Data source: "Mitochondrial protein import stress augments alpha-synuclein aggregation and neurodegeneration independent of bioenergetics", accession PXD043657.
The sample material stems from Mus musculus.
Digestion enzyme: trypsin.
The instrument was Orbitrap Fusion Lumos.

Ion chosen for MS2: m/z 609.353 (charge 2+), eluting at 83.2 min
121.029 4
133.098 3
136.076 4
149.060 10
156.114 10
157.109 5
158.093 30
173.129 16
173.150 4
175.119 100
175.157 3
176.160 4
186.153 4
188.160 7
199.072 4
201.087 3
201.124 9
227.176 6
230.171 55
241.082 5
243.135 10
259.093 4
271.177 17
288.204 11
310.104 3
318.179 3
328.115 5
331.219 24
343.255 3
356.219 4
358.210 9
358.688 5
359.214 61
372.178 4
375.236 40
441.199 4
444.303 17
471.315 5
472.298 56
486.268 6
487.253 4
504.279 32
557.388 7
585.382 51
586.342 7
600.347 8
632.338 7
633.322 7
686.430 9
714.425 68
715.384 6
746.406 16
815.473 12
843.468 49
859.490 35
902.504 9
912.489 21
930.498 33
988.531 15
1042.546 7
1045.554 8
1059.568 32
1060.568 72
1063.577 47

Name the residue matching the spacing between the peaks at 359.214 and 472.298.
Measured gap 113.084 versus residue mass 113.084: a match to leucine or isoleucine (L/I).

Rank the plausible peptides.
[TMT6plex]-EILEESLR - very strong

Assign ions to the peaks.
175.119  y1+
714.425  b4+
359.214  b1+
472.298  b2+
230.171  intact tag
585.382  b3+
843.468  b5+
375.236  y3+
859.490  y7+
930.498  b6+
504.279  y4+
158.093  y1-NH3+
331.219  a1+
912.489  b6-H2O+
271.177  y2-NH3+
444.303  a2+
746.406  y6+
173.129  int SL-CO
815.473  a5+
288.204  y2+
243.135  int LE
902.504  a6+
201.124  int SL
358.210  y3-NH3+
686.430  a4+
600.347  parent-H2O++
633.322  y5+
557.388  a3+
486.268  y4-H2O+
227.176  int IL
241.082  int EE-H2O
157.109  y1-H2O+
259.093  int EE
356.219  int ILE
487.253  y4-NH3+
372.178  int LEE

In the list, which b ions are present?
b1, b2, b3, b4, b5 and b6.

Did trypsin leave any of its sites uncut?
There are none.

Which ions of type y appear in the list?
y1, y2, y3, y4, y5, y6 and y7.

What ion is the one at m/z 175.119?
Assignment for m/z 175.119: y1+, i.e. the last residue (R), charge 1+.